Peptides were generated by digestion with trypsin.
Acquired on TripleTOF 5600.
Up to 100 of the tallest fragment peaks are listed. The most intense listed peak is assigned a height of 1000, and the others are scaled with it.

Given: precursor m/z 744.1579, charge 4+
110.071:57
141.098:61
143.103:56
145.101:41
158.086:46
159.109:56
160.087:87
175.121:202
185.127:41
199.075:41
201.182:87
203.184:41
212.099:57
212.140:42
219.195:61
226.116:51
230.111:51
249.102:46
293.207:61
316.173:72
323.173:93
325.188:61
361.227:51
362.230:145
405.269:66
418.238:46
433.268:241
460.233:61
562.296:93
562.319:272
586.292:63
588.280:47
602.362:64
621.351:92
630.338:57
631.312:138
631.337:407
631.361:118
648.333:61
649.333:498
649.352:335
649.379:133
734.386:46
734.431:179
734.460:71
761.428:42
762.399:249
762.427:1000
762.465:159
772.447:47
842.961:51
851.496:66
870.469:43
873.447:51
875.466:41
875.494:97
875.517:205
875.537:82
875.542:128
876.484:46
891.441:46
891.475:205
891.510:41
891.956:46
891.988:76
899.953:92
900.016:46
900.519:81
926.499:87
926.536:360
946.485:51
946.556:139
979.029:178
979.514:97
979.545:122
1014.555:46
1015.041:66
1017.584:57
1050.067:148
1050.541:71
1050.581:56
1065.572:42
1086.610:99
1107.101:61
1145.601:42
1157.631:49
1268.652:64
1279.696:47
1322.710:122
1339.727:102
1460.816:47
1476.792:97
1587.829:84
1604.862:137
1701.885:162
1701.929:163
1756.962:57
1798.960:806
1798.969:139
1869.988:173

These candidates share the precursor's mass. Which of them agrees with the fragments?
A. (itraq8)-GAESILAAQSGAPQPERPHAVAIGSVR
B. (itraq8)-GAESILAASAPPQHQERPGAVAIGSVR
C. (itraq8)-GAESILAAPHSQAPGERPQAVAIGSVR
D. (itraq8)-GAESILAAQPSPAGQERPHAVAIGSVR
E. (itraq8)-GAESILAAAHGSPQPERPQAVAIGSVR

It is B, (itraq8)-GAESILAASAPPQHQERPGAVAIGSVR.

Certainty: almost certain
Marked peaks: 110.07: Imm-H | 175.12: y1 | 185.13: LA internal | 230.11: AAS internal | 323.17: PPQ internal | 325.19: PGAV internal | 362.23: b1 | 405.27: a2 | 418.24: y4 | 433.27: b2 | 460.23: PPQH internal | 562.32: b3 | 602.36: y6 | 621.35: a4 | 631.34: b4-H2O | 649.35: b4 | 734.43: a5 | 762.43: b5 | 842.96: y16-NH3++ | 873.45: b15-NH3++ | 875.52: b6 | 891.48: y17-NH3++ | 926.50: y18-H2O++ | 926.54: y10 | 946.49: b16++ | 946.56: b7 | 979.03: y19++ | 1014.56: y20++ | 1017.58: b8 | 1050.07: y21++ | 1086.61: b9-H2O | 1157.63: b10-H2O | 1322.71: y13-NH3 | 1339.73: y13 | 1476.79: y14 | 1587.83: y15-NH3 | 1604.86: y15 | 1701.93: y16 | 1798.97: y17 | 1869.99: y18